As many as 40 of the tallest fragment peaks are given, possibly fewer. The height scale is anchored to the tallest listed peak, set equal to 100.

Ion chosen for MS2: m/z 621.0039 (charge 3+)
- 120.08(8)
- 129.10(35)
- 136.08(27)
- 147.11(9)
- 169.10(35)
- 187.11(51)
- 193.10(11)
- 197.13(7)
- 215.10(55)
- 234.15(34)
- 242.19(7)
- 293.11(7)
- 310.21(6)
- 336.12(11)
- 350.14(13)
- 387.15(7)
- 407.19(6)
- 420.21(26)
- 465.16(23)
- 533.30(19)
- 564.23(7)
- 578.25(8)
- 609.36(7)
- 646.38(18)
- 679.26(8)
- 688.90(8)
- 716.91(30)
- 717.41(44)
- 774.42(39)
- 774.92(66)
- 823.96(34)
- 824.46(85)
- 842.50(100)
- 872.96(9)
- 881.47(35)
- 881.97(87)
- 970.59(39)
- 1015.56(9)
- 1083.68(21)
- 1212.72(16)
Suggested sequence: VDVDGYEIKPVLLGESK [high]
PTMs: none
Formula: C84H137N19O28
Precursor error: +1.0 ppm
Explained intensity: 74%
Bonds covered: 13 of 16
Protein match: Protease Do-like 5 (KIW84_015113, A0A9D5BPN0)
Location: 182-198
Species: Pisum sativum
Residues the ladder does not order: G5-Y6, P10-V11, G14-E15
Fragment annotation:
- 842.50: y8
- 774.92: y14^2 iso1
- 215.10: b2
- 187.11: a2
- 717.41: y13^2 iso1
- 970.59: y9
- 774.42: y14^2
- 129.10: y1-H2O
- 881.47: y16^2
- 234.15: y2
- 823.96: y15^2
- 716.91: y13^2
- 136.08: imm. Y
- 420.21: y4
- 465.16: int. DGYE
- 1083.68: y10
- 533.30: y5
- 646.38: y6
- 1212.72: y11
- 350.14: int. GYE
- 336.12: int. DGY
- 147.11: y1
- 872.96: y16-NH3^2
- 242.19: int. IK
- 293.11: int. YE
- 387.15: int. DVDG
- 197.13: int. PV
- 609.36: int. PVLLGE
- 310.21: int. PVL

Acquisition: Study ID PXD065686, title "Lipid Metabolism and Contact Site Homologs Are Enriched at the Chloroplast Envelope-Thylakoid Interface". The sample was taken from Lathyrus oleraceus. The sample: material: chloroplast membrane fraction; extract: sucrose gradient membrane fraction, in-gel tryptic digest. Enzymatic digestion was performed using trypsin. MS instrument: Orbitrap Eclipse.